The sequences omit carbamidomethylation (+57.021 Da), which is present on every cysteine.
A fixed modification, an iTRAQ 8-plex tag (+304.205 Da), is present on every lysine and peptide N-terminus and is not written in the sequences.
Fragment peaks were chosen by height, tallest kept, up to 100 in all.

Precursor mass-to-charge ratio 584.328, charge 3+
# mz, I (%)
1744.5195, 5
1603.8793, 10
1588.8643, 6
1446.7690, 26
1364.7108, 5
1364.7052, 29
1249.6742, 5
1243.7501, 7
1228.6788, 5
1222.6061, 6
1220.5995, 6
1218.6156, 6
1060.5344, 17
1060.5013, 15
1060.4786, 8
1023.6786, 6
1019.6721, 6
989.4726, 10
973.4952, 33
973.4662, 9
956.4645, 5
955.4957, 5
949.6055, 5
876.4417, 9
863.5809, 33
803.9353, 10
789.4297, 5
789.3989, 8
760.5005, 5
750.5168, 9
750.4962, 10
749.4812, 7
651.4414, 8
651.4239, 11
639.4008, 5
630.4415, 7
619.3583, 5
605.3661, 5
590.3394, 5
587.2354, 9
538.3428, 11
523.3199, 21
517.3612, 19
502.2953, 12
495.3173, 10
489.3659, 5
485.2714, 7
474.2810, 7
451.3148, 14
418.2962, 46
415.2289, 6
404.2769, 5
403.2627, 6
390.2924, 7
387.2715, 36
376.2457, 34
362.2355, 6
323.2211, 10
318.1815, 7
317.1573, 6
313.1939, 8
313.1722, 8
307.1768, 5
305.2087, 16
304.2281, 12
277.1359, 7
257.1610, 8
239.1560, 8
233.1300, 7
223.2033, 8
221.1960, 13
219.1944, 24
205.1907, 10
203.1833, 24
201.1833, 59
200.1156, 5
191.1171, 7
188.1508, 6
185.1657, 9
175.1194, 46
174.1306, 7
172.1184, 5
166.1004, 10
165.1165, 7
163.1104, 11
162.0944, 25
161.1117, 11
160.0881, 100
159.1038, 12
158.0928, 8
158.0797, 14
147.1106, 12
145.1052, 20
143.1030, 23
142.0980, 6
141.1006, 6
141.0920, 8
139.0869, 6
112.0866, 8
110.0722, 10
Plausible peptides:
1) AFVRPSGTEDIVR, high, 99%
Calculated mass: 1749.9680 Da
Cleavages seen: 8 of 12
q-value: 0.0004
Protein: Phosphoacetylglucosamine mutase (Pgm3, Q9CYR6)
Organism: Mus musculus
Observed mass: 1749.962 Da
Residues the ladder does not order: V3-R4, G7-E9, I11-V12
Peaks accounted for:
mz,ion
175.12,y1
387.27,y3
502.30,y4
789.40,y7
876.44,y8
973.50,y9
1228.68,y11
376.25,b1
523.32,b2
1249.67,b9
1364.71,b10
158.09,y1-NH3
257.16,y2-NH3
485.27,y4-NH3
955.50,y9-H2O
956.46,y9-NH3
495.32,a2
112.09,immonium R-NH3

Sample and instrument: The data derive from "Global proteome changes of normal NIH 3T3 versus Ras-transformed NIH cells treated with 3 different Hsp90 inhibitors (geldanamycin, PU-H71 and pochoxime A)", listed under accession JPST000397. Taxonomy: Mus musculus. Proteins were subjected to digestion with trypsin. The mass spectrometer was TripleTOF 5600.